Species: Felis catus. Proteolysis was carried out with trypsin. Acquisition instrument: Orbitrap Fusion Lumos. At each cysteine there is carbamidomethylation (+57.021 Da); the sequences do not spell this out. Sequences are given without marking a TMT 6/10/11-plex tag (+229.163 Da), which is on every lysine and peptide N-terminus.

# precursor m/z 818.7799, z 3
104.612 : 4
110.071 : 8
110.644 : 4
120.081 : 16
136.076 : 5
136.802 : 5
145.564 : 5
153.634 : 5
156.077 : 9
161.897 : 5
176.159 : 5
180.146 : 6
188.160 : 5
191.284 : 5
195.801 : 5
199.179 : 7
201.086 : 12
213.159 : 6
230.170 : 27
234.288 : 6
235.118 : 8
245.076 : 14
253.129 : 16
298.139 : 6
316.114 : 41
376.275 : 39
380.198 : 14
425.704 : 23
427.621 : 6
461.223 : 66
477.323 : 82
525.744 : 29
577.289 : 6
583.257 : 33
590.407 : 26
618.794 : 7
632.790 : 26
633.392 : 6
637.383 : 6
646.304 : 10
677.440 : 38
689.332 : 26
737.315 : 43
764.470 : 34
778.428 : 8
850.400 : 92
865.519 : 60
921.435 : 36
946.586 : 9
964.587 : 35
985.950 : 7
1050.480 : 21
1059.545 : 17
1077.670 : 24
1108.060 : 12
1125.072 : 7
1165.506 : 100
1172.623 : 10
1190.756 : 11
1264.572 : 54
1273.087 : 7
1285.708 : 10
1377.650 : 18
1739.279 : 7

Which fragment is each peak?
376.28 → y1
477.32 → y2
590.41 → y3
677.44 → y4
764.47 → y5
865.52 → y6
964.59 → y7
1077.67 → y8
1190.76 → y9
577.29 → b3
737.32 → b4
850.40 → b5
921.44 → b6
1050.48 → b7
1165.51 → b8
1264.57 → b9
1377.65 → b10
946.59 → y7-H2O
201.09 → AE internal
213.16 → VI internal
245.08 → ED internal
316.11 → AED internal
230.17 → cleaved tag

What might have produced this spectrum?
EMSCIAEDVIIVTSSLTK (high, 98%)